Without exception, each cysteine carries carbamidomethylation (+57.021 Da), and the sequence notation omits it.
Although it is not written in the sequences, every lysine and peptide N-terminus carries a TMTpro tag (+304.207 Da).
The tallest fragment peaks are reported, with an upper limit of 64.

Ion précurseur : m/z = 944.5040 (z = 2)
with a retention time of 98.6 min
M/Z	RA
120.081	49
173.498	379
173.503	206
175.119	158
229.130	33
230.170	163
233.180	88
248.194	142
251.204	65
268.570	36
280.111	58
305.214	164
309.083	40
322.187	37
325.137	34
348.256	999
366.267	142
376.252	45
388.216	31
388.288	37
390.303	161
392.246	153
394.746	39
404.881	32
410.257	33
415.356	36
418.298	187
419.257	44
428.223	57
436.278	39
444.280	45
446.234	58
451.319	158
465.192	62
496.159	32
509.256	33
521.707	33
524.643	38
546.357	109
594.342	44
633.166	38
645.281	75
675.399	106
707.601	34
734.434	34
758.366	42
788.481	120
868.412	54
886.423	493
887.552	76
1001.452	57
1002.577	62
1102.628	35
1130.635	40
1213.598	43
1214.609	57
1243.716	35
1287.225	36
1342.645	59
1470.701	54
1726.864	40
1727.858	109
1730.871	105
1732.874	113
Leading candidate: LQELVDQLYCFR (confidence 0.99)
Explained intensity: 36%
Bond coverage: 10 of 11
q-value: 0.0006
What each peak is: 120.081 = imm F; 175.119 = y1; 305.214 = whole tag; 322.187 = y2; 390.303 = a1; 418.298 = b1; 465.192 = y3-NH3; 546.357 = b2; 645.281 = y4; 675.399 = b3; 758.366 = y5; 788.481 = b4; 886.423 = y6; 887.552 = b5; 1001.452 = y7; 1002.577 = b6; 1130.635 = b7; 1213.598 = y9; 1214.609 = y9 isotope; 1243.716 = b8; 1342.645 = y10; 1470.701 = y11

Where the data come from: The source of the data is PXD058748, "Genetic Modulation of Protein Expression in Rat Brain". Species sampled: Rattus norvegicus. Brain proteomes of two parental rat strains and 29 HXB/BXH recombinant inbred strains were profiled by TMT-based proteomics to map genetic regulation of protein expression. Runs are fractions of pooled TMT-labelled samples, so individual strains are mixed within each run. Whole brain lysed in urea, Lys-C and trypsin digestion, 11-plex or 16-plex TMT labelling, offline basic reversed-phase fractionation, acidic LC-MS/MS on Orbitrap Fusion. Recorded for this sample: material: whole brain. Enzyme used for proteolysis: trypsin. Tandem mass spectra were obtained on Orbitrap Fusion by means of HCD fragmentation.